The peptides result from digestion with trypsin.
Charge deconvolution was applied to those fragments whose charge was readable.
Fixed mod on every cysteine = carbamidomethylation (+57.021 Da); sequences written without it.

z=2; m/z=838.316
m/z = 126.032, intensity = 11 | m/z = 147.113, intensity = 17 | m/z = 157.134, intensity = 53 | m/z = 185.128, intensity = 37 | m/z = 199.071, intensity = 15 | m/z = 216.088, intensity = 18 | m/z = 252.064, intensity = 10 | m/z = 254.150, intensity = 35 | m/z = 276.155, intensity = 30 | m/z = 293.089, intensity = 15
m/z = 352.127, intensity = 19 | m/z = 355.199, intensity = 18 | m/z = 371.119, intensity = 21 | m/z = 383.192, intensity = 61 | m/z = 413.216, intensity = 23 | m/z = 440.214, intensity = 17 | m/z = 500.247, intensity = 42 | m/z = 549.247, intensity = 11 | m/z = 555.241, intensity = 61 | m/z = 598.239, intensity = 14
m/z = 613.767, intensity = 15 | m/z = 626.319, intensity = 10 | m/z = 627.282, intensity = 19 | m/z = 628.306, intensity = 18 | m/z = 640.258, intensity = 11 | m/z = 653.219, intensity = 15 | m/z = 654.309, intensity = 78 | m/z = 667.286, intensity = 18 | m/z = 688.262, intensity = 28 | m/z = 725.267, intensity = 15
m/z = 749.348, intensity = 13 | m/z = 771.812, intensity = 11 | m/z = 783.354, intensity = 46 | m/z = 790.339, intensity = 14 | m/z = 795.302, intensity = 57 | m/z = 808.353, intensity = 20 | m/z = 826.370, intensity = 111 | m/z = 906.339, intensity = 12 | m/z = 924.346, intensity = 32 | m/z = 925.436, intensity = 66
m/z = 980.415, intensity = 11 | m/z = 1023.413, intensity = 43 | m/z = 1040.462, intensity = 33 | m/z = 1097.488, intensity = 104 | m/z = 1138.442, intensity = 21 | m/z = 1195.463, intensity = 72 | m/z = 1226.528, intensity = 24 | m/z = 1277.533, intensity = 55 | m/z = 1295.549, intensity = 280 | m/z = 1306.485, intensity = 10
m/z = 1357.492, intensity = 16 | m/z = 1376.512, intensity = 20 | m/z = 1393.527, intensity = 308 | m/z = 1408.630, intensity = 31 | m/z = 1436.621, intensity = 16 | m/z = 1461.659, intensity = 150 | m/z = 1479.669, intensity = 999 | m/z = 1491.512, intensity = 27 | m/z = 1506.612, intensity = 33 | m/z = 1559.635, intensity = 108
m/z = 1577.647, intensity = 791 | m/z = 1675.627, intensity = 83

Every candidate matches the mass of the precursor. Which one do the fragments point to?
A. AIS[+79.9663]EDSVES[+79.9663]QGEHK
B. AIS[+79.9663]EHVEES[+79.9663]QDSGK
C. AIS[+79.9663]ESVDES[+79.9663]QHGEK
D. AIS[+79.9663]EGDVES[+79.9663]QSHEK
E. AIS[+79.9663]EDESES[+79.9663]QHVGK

Selected: D, AIS[+79.9663]EGDVES[+79.9663]QSHEK.

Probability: 0.98
Annotated peaks:
y1 147.113
y2 276.155
y3 413.216
y4 500.247
y5 628.306
y6 795.302
y7 924.346
y8 1023.413
y9 1138.442
y10 1195.463
y10++ 598.239
y12 1491.512
b2 185.128
b3 352.127
b6 653.219
y7-H3PO4 826.370
y7-H2O 906.339
y8-H3PO4 925.436
y9-H3PO4 1040.462
y10-H3PO4 1097.488
y10-H3PO4++ 549.247
y11-H3PO4 1226.528
y11-H2O 1306.485
y11-H3PO4++ 613.767
y12-H3PO4 1393.527
y13-H3PO4 1506.612
b3-H3PO4 254.150
b4-H3PO4 383.192
b5-H3PO4 440.214
b6-H3PO4 555.241
b7-H3PO4 654.309
b8-H3PO4 783.354
a2 157.134
precursor 1675.627